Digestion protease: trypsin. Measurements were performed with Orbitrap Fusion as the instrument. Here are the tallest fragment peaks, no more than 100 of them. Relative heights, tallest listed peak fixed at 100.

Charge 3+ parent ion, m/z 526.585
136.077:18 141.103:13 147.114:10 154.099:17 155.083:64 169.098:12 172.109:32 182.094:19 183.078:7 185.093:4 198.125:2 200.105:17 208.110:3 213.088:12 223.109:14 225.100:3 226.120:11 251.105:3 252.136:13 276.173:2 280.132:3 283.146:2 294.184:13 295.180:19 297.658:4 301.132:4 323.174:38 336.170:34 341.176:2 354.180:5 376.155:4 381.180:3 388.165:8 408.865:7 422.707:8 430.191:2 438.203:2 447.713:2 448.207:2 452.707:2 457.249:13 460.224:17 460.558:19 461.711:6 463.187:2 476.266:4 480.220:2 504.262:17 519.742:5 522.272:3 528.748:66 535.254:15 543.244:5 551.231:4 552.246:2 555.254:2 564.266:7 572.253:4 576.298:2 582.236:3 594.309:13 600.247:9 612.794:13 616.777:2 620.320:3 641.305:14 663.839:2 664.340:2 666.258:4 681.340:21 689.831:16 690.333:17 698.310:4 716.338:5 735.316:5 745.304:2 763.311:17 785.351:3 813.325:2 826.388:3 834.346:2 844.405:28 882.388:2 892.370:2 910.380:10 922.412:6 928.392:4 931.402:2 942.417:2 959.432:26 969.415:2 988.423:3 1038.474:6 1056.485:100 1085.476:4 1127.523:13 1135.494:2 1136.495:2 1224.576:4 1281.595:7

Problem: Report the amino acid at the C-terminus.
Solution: It is lysine (K).

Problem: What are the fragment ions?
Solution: [(1056.49, "y8"), (528.75, "y8++"), (155.08, "internal-PG"), (323.17, "internal-APGP"), (336.17, "b4-H2O"), (172.11, "a2"), (844.41, "y6"), (959.43, "y7"), (681.34, "y5"), (182.09, "b2-H2O"), (460.56, "y12+++ 13C"), (136.08, "Y immonium"), (690.33, "y12++ 13C"), (460.22, "y12+++"), (763.31, "internal-PDYSHY"), (200.11, "b2"), (504.26, "b6-H2O"), (689.83, "y12++"), (535.25, "internal-PGPAPD"), (641.31, "y11++"), (223.11, "internal-YS-CO"), (1127.52, "y9"), (612.79, "y10++"), (594.31, "y4"), (252.14, "internal-PGP"), (141.10, "internal-AP-CO"), (457.25, "y3"), (294.18, "y2"), (213.09, "internal-PD"), (169.10, "internal-AP"), (226.12, "internal-APG"), (147.11, "y1"), (600.25, "internal-PDYSH"), (388.17, "internal-YSH"), (422.71, "y6++"), (1281.60, "y11"), (183.08, "b2-NH3"), (564.27, "y9++"), (1038.47, "y8-H2O"), (519.74, "y8-H2O++"), (716.34, "b8-H2O"), (354.18, "b4"), (301.13, "internal-HY"), (185.09, "internal-PD-CO"), (1224.58, "y10"), (297.66, "y4++"), (551.23, "internal-YSHY"), (376.16, "internal-PDY"), (381.18, "internal-PAPD"), (251.11, "internal-YS"), (280.13, "b3-NH3"), (826.39, "y6-H2O"), (225.10, "internal-SH"), (522.27, "b6"), (341.18, "y5++"), (463.19, "internal-PDYS"), (276.17, "y2-H2O"), (576.30, "y4-H2O"), (480.22, "y7++")]

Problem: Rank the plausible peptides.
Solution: QAPGPAPDYSHYFK
Reliability: very high, 99%
Not ruled out: none found